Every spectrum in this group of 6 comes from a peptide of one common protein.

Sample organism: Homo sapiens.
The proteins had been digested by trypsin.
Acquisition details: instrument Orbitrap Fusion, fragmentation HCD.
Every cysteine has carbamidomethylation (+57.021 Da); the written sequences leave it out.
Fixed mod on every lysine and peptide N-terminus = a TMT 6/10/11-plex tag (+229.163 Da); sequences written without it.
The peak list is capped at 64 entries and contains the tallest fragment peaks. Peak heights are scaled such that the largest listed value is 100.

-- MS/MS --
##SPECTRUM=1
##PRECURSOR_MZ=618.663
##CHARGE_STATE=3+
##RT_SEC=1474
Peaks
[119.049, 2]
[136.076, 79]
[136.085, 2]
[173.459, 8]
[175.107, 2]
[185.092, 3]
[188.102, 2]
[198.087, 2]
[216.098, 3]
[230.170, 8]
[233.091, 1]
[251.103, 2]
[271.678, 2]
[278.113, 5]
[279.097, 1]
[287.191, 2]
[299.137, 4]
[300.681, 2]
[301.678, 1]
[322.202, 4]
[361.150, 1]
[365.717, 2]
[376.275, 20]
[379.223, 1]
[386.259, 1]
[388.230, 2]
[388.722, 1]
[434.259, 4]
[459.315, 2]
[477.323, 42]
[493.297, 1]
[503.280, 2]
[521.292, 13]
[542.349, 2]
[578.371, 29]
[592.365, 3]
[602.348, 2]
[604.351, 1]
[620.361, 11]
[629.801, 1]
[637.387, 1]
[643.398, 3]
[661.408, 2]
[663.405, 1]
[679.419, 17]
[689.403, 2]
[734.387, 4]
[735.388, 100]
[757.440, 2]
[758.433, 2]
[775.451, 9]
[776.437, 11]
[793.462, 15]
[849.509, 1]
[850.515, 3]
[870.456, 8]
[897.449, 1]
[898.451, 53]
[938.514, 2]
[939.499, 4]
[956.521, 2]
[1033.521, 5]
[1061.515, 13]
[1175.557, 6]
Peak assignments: imm Y 136.076 | internal-NT-CO 188.102 | internal-NT-H2O 198.087 | internal-NT 216.098 | cleaved tag 230.170 | internal-DY-CO 251.103 | internal-YN 278.113 | internal-DY 279.097 | b1 287.191 | y1 376.275 | y5-H2O++ 388.230 | y5-NH3++ 388.722 | b2 434.259 | y2-H2O 459.315 | y2 477.323 | a3 493.297 | b3-H2O 503.280 | b3 521.292 | y3 578.371 | a4 592.365 | b4-H2O 602.348 | b4 620.361 | y4-H2O 661.408 | y4 679.419 | b5 735.388 | y5-H2O 775.451 | y5-NH3 776.437 | y5 793.462 | a6 870.456 | b6 898.451 | y6-H2O 938.514 | y6-NH3 939.499 | y6 956.521 | a7 1033.521 | b7 1061.515 | b8 1175.557
Peptide: GFSVDYYNTTTK
Estimated probability: 0.99
Also possible: n/a

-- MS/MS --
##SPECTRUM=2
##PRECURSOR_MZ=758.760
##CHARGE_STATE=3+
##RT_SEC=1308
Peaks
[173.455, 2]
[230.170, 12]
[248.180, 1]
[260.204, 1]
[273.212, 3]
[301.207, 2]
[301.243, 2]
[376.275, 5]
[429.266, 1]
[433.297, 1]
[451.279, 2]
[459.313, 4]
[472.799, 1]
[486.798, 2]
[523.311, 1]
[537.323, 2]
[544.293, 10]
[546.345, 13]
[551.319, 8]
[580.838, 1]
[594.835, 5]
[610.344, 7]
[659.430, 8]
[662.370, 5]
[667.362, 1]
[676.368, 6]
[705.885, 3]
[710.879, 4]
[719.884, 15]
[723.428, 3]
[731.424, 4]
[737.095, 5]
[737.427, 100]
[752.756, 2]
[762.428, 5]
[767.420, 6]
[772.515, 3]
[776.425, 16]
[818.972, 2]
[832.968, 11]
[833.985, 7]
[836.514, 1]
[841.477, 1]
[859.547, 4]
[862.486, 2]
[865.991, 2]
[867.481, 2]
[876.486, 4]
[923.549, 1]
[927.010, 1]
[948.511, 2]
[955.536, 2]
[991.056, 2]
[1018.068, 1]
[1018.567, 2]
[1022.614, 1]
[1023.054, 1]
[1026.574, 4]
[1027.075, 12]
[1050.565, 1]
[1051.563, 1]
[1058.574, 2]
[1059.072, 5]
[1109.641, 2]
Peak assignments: cleaved tag 230.170 | a1 273.212 | b1 301.207 | y1 376.275 | b2 429.266 | b4++ 451.279 | y2-CH4SO 459.313 | b5++ 486.798 | y2 523.311 | b3 544.293 | y3-CH4SO 546.345 | b6++ 551.319 | b7++ 594.835 | y3 610.344 | y4-CH4SO 659.430 | b8-H2O++ 667.362 | b8++ 676.368 | b9-H2O++ 710.879 | b9++ 719.884 | y4 723.428 | precursor-CH4SO+++ 737.427 | precursor-H2O+++ 752.756 | b10-H2O++ 767.420 | y5-CH4SO 772.515 | b10++ 776.425 | b11++ 832.968 | y5 836.514 | y6-CH4SO 859.547 | y11++ 865.991 | b12-H2O++ 867.481 | b12++ 876.486 | y6 923.549 | y7-CH4SO 1022.614 | y8-CH4SO 1109.641
Peptide: AQDKAESYSLISM[+15.9949]K
Estimated probability: 0.99
Also possible: n/a

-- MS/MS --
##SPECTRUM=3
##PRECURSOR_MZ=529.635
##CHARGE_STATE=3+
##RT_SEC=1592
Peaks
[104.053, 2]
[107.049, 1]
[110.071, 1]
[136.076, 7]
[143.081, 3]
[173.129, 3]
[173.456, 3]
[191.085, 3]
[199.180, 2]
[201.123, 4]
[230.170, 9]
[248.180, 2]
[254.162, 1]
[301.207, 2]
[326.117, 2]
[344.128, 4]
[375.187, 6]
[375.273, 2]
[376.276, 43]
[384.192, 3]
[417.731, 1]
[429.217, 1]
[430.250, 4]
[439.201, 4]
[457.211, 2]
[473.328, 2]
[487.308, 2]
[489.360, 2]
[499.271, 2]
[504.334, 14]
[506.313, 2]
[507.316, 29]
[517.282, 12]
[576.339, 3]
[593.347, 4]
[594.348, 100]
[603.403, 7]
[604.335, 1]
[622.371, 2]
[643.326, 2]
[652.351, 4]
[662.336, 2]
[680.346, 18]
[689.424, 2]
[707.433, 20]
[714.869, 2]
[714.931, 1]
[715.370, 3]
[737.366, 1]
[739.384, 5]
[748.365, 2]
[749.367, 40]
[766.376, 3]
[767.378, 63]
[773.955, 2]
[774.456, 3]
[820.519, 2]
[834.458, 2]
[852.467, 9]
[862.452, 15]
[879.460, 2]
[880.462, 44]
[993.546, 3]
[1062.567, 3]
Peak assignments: imm M 104.053 | imm Y 136.076 | internal-SL-CO 173.129 | internal-SL 201.123 | cleaved tag 230.170 | y2++ 254.162 | b1 301.207 | y1 376.276 | b2 430.250 | b3-H2O 499.271 | y2 507.316 | b3 517.282 | y3-H2O 576.339 | y3 594.348 | a4 652.351 | b4-H2O 662.336 | b4 680.346 | y4-H2O 689.424 | y4 707.433 | a5 739.384 | b5-H2O 749.367 | b5 767.378 | y5 820.519 | a6 852.467 | b6-H2O 862.452 | b6 880.462 | b7 993.546 | b8-H2O 1062.567
Peptide: AESYSLISMK
Estimated probability: 0.99
Also possible: n/a

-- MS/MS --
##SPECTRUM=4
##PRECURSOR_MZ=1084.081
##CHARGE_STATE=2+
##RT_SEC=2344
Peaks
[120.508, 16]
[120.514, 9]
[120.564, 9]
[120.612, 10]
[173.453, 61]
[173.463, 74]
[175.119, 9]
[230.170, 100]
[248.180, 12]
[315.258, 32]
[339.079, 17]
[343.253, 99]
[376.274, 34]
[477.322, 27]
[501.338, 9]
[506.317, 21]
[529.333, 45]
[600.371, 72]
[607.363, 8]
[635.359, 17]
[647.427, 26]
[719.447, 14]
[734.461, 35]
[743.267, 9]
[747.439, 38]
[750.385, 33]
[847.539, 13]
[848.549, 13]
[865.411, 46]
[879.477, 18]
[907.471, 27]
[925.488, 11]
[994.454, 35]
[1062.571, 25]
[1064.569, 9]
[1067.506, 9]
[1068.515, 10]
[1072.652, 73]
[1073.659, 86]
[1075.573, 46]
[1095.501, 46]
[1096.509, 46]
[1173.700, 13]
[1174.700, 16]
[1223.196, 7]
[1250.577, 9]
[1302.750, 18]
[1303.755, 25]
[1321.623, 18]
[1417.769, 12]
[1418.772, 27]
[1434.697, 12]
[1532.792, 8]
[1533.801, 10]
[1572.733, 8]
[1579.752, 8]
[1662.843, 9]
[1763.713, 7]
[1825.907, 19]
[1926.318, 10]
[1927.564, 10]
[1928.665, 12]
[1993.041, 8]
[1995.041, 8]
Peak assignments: cleaved tag 230.170 | a1 315.258 | b1 343.253 | y1 376.274 | y2 477.322 | b2 506.317 | a3 607.363 | b3 635.359 | y4 647.427 | y5 734.461 | b4 750.385 | y6 847.539 | y6 M+1 848.549 | b5 865.411 | b6 994.454 | a7 1067.506 | a7 M+1 1068.515 | y9 1072.652 | y9 M+1 1073.659 | precursor-NH3++ 1075.573 | b7 1095.501 | b7 M+1 1096.509 | y10 1173.700 | y10 M+1 1174.700 | y11 1302.750 | y11 M+1 1303.755 | y12 1417.769 | y13 1532.792 | y13 M+1 1533.801
Peptide: LYEDDETPGALSGLTK
Estimated probability: 0.99
Also possible: n/a

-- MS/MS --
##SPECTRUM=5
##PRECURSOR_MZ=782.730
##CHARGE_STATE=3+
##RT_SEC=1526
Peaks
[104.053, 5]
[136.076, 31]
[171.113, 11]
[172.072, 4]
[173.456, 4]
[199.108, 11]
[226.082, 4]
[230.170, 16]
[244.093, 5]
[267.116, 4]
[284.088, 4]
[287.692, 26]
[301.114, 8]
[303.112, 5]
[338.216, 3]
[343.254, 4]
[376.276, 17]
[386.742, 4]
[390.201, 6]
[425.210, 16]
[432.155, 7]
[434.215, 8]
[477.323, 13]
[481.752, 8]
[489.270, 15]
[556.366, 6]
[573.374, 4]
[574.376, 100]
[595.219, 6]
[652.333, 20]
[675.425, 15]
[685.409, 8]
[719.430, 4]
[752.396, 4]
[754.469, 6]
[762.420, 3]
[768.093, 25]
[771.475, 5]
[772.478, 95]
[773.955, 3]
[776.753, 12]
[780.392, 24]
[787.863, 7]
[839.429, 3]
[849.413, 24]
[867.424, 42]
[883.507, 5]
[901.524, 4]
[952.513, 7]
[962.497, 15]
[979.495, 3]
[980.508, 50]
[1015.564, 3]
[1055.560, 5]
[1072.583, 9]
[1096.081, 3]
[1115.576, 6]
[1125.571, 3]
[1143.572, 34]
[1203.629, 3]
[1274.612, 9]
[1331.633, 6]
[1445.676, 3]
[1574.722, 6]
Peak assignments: imm M 104.053 | imm Y 136.076 | internal-PT-CO 171.113 | internal-GN 172.072 | internal-PT 199.108 | internal-NE-H2O 226.082 | cleaved tag 230.170 | internal-NE 244.093 | y3++ 287.692 | internal-GNE 301.114 | internal-MGN 303.112 | y4++ 338.216 | y1 376.276 | y5++ 386.742 | b1 390.201 | internal-MGNE 432.155 | y2 477.323 | b2 489.270 | y3-H2O 556.366 | y3 574.376 | b3 652.333 | y4 675.425 | a4 752.396 | y5-H2O 754.469 | y5 772.478 | b4 780.392 | y13-NH3++ 839.429 | b5-H2O 849.413 | b5 867.424 | y6-H2O 883.507 | y6 901.524 | a6 952.513 | b6-H2O 962.497 | b6 980.508 | y7 1015.564 | y8-NH3 1055.560 | y8 1072.583 | a7 1115.576 | b7-H2O 1125.571 | b7 1143.572 | y9 1203.629 | b8 1274.612 | b9 1331.633 | b10 1445.676 | b11 1574.722
Peptide: CVYQSLYMGNEPTPTK
Estimated probability: 0.90
Also possible: n/a

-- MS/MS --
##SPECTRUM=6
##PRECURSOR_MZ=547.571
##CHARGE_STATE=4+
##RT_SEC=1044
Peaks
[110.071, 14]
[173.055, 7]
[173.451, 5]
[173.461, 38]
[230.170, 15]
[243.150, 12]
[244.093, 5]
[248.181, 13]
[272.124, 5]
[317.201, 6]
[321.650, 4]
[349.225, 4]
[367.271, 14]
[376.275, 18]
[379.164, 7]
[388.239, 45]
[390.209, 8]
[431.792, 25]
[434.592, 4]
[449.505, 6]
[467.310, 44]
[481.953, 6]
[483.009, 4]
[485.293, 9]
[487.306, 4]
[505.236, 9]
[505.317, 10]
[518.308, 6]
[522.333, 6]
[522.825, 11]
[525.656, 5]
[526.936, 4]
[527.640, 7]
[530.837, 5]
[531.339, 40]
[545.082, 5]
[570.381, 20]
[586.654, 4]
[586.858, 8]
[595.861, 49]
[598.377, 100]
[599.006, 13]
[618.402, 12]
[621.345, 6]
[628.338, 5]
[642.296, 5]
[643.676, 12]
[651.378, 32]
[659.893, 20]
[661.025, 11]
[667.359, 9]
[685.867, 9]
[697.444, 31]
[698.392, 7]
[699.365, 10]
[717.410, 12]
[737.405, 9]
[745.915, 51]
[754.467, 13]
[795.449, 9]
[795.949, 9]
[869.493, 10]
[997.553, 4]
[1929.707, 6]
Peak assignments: internal-GD 173.055 | cleaved tag 230.170 | internal-DQ 244.093 | internal-VGD 272.124 | b1 317.201 | y2++ 367.271 | y1 376.275 | b2 388.239 | y3++ 431.792 | y4++ 467.310 | b3 485.293 | internal-EK 487.306 | y5-H2O++ 522.333 | y5-NH3++ 522.825 | y5++ 531.339 | a4 570.381 | y6-H2O++ 586.858 | y6++ 595.861 | b4 598.377 | y7-NH3++ 651.378 | y7++ 659.893 | b5 697.444 | y8++ 717.410 | y9-NH3++ 737.405 | y9++ 745.915 | b6 754.467 | y10++ 795.449 | y10++ M+1 795.949 | b7 869.493 | b8 997.553
Peptide: SAPIVGDQEQAEKK
Estimated probability: 0.99
Also possible: n/a

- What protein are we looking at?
  A-kinase anchor protein 3 (AKAP3, O75969).

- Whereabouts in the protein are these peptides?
  GFSVDYYNTTTK (80-91), CVYQSLYMGNEPTPTK (154-169), AQDKAESYSLISMK (397-410), AESYSLISMK (401-410), SAPIVGDQEQAEKK (575-588), LYEDDETPGALSGLTK (640-655).

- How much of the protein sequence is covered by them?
  Coverage: 72 of 853 residues, 8%.